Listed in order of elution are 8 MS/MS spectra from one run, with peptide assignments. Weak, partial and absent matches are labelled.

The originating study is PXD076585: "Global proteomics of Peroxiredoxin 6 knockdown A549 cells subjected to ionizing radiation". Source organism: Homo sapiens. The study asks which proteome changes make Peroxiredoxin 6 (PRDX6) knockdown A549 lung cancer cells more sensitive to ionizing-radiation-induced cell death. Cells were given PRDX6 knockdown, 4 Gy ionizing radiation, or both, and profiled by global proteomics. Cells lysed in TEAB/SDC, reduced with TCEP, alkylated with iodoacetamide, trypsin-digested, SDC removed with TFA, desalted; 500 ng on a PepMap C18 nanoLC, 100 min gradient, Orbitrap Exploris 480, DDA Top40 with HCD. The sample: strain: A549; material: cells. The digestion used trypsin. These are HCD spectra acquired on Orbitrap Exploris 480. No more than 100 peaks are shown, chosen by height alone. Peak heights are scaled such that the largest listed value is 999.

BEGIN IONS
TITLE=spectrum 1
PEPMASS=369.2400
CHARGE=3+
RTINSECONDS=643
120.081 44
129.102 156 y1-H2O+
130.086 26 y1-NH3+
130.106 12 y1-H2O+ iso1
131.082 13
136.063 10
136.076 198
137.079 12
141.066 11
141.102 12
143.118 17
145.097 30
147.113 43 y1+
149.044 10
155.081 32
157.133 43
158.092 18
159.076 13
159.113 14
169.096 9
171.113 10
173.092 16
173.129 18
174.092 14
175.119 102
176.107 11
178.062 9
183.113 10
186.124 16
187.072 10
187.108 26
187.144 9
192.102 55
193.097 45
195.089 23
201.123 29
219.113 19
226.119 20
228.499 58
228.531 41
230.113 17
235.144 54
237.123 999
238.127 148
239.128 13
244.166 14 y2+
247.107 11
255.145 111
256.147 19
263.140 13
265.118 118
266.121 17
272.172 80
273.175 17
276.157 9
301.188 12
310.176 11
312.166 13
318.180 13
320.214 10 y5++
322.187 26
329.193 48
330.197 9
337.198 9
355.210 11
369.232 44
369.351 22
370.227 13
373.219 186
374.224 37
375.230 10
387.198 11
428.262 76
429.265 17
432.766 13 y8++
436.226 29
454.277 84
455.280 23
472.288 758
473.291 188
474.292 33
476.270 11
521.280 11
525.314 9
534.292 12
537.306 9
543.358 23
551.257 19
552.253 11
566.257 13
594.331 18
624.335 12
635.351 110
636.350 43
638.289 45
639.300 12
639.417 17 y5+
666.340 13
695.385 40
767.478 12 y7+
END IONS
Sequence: LKPGAPLK(cam)PK (35%)

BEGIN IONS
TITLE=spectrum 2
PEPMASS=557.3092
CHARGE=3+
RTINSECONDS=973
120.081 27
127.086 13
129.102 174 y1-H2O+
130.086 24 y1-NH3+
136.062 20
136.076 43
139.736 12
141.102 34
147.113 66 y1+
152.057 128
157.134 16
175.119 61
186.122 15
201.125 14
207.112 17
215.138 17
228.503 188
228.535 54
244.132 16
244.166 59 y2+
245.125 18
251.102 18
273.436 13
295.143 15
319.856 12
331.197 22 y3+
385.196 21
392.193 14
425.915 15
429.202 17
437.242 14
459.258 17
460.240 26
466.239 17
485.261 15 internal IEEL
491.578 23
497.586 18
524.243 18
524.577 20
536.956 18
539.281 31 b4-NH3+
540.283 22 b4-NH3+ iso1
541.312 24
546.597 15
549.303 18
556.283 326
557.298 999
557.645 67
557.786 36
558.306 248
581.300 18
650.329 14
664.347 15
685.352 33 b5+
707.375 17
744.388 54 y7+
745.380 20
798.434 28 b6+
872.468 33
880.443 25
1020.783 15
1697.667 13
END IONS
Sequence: K(cam)QIEELKGQEVSPK (35%); (cam)-KQIEELKGQEVSPK (20%); KQIE(cam)ELKGQEVSPK (15%)

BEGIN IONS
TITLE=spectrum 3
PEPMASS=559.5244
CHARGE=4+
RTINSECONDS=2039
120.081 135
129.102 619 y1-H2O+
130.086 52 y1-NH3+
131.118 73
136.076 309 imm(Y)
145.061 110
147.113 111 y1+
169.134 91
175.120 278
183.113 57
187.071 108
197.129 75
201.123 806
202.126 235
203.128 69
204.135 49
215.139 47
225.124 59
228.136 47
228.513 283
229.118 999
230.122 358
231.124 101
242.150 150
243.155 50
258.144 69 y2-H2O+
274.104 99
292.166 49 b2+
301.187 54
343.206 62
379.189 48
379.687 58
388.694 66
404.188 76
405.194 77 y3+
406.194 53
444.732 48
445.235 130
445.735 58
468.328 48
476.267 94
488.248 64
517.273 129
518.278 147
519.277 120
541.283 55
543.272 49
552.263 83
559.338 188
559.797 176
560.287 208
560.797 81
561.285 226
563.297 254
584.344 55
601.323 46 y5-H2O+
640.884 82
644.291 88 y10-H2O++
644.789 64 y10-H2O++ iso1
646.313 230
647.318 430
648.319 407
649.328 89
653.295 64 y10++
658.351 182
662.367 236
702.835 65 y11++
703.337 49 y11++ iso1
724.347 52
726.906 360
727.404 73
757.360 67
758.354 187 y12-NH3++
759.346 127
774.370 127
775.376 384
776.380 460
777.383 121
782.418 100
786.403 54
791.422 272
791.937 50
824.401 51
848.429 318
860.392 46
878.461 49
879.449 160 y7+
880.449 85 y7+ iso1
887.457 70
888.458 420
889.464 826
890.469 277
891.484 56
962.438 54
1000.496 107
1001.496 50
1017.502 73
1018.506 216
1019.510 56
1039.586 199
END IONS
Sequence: YKPVTNQVEC(cam)HPYLTQ(deam)EK (75%)

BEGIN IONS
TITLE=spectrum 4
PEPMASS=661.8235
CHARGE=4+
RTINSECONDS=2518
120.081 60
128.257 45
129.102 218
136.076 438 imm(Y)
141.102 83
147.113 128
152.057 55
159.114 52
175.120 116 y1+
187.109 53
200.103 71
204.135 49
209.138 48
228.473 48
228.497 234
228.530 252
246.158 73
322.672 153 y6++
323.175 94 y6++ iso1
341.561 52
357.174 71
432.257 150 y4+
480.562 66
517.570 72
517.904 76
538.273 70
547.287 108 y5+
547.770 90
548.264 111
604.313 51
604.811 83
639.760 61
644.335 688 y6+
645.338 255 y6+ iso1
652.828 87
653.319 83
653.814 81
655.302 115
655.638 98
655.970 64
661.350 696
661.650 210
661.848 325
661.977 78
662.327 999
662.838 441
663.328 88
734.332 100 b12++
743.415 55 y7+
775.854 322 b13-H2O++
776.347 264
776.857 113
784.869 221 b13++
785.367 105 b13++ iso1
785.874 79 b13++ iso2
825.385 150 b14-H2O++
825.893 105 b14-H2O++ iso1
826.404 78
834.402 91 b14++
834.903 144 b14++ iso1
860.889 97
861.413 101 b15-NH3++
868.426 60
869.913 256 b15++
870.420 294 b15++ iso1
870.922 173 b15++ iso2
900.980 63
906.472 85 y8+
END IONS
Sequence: KTHIQDNH(cam)DGTYTVAYVPDVTGR (10%); KTH(cam)IQDNHDGTYTVAYVPDVTGR (10%); KTHIQDNHD(cam)GTYTVAYVPDVTGR (5%); KTHIQD(cam)NHDGTYTVAYVPDVTGR (5%)

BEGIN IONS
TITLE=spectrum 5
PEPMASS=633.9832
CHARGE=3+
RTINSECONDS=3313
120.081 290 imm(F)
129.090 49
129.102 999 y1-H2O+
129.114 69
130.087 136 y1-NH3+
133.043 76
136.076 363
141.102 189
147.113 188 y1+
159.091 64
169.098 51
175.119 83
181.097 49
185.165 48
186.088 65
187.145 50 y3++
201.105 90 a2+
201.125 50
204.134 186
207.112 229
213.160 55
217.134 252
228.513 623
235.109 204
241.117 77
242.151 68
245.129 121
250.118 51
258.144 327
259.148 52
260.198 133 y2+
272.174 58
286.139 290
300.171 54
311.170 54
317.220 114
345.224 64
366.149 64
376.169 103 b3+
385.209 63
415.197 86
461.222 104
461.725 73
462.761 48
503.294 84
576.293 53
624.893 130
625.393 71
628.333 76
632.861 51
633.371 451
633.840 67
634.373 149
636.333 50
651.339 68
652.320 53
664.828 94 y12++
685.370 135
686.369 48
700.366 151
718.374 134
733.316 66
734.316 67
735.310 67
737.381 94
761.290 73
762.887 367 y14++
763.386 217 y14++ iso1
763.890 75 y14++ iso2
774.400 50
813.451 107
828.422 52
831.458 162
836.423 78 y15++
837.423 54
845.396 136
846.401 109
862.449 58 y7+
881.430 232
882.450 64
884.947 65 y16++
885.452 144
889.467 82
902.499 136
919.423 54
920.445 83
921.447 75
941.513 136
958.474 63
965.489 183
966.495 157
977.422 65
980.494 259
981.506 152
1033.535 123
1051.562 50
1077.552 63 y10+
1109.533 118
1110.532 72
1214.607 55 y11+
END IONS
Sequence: MPFPVNHGASSED(cam)TLLK (35%); MPFPVNHGASSE(cam)DTLLK (35%)

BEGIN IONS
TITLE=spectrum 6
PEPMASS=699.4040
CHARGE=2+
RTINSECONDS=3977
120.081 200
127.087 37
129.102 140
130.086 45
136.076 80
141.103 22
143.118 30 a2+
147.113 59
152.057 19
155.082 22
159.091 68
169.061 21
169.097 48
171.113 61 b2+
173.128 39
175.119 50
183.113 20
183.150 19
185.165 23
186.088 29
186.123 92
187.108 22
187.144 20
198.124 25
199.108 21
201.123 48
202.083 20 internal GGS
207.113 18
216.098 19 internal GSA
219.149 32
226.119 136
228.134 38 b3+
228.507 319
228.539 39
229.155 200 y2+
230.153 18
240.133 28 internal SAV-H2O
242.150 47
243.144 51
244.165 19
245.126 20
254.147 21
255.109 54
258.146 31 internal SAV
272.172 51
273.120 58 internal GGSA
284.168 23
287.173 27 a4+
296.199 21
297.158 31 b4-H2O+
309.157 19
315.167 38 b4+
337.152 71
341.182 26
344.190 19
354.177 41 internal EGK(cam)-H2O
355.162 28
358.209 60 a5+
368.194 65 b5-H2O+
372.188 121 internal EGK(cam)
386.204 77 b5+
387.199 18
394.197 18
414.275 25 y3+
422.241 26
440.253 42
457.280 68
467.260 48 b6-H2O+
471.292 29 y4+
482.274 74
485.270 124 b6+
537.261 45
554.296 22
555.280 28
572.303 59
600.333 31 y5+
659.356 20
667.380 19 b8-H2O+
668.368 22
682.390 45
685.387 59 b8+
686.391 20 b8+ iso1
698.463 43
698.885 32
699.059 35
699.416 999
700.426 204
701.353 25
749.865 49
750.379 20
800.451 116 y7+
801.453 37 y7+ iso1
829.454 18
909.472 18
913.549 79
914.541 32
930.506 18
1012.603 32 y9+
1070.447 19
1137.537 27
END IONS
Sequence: LGGSAVISLEGK(cam)PL (70%)

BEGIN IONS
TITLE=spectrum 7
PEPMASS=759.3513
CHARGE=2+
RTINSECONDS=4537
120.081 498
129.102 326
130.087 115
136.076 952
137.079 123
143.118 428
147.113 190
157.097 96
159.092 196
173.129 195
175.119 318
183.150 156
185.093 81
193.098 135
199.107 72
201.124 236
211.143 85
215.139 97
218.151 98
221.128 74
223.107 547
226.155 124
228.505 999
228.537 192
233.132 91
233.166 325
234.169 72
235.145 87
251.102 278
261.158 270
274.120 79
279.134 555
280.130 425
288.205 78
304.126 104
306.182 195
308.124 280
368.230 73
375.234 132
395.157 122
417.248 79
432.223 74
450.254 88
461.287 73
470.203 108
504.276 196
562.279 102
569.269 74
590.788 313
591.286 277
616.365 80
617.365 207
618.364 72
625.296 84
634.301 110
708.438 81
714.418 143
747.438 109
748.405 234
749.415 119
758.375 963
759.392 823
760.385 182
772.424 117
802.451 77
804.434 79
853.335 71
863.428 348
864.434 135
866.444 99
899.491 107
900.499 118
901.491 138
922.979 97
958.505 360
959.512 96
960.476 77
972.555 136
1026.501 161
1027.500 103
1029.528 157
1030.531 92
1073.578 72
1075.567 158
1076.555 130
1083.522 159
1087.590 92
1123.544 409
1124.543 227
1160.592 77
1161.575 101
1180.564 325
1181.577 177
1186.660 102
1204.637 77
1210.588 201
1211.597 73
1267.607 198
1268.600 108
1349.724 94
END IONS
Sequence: unknown

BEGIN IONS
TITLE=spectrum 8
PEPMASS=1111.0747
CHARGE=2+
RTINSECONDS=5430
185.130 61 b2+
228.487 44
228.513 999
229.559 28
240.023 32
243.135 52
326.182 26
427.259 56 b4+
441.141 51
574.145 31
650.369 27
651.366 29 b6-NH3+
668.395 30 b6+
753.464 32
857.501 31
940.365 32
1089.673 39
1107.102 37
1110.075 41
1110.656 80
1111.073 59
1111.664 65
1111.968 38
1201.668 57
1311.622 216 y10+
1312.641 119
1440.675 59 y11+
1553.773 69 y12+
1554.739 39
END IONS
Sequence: ALLELQLEPEELYQ(deam)TFQR (40%); ALLELQLEPEELYQTFQ(deam)R (40%)